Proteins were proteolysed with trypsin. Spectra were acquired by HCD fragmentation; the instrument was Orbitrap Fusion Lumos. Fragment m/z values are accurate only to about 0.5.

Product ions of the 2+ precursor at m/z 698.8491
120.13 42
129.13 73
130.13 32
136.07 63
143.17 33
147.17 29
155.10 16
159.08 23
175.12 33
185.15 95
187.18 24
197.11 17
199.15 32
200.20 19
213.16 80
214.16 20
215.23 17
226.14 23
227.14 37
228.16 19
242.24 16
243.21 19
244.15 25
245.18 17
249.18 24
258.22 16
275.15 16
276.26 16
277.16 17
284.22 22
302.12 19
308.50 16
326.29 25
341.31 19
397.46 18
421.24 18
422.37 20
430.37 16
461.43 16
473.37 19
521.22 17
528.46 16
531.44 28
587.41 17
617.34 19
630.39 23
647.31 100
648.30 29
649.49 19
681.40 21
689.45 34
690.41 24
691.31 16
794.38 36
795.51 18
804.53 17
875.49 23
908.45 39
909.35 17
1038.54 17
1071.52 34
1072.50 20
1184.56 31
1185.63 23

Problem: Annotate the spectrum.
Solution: imm F (120.13), y1-H2O (129.13), imm Y (136.07), y1 (147.17), a2 (185.15), b2 (213.16), b3 (326.29), y3 (421.24), a4 (461.43), y5 (647.31), y5 13C (648.30), y6 (794.38), y6 13C (795.51), y7 (908.45), y7 13C (909.35), y8 (1071.52), y8 13C (1072.50), y9 (1184.56), y9 13C (1185.63)

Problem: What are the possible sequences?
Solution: LVLYNFPENC[Carbamidomethyl]K
Confidence: 99%

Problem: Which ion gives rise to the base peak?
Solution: For m/z 647.31, the assignment is y5: the last 5 residues (PENCK), charge 1+.